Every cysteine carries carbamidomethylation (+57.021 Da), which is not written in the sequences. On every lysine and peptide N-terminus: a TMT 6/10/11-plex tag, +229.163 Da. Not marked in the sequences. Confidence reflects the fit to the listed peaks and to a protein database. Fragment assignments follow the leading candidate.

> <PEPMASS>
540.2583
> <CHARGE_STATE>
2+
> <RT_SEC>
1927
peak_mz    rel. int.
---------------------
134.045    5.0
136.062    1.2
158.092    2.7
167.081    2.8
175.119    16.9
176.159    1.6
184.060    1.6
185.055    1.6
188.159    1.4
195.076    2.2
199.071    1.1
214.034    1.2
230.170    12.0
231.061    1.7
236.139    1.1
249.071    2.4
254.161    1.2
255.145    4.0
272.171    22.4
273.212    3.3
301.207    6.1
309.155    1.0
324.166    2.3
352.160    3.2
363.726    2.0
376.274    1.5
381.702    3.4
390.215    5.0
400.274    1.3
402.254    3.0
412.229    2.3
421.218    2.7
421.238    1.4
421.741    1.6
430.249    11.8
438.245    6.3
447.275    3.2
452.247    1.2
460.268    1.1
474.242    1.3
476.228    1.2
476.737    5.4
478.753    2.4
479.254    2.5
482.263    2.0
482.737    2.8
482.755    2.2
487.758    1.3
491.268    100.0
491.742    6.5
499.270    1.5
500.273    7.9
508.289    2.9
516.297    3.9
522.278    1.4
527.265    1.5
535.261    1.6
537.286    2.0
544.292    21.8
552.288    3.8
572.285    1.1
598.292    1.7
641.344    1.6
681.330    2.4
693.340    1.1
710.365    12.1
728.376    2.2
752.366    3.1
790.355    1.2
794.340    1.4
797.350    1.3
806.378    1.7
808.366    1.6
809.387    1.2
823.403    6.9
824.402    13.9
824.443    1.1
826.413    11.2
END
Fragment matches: y1-NH3 = 158.092 | y1 = 175.119 | intact tag = 230.170 | y2-H2O = 254.161 | y2-NH3 = 255.145 | y2 = 272.171 | a1 = 273.212 | b1 = 301.207 | a2 = 402.254 | b2 = 430.249 | y4-H3PO4 = 438.245 | p-H3PO4 2+ = 491.268 | a3 = 516.297 | b3-NH3 = 527.265 | b3 = 544.292 | y5-H3PO4 = 552.288 | b4 = 641.344 | y6-H3PO4 = 681.330 | b5-H3PO4 = 710.365
Interpretation: AENPS[Phospho]PR (99%)
Modified residues: phosphorylation on S5
Elemental formula: C39[13C]4H72N12[15N]O17P
Precursor error: +0.8 ppm
Cleavages seen: 6 of 6
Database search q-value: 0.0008
Taxon: Homo sapiens
Neutral mass: 1078.502 Da
Order taken from the database: none

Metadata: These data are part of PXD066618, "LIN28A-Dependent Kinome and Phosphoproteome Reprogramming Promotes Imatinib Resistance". The sample is from Homo sapiens. Sample conditions: material: cells; medium: IMDM with GlutaMAX and 10% fetal bovine serum; extract: pSer/pThr phosphopeptides (Ti4+-IMAC). Digested with trypsin. Instrument: Q Exactive Plus, HCD.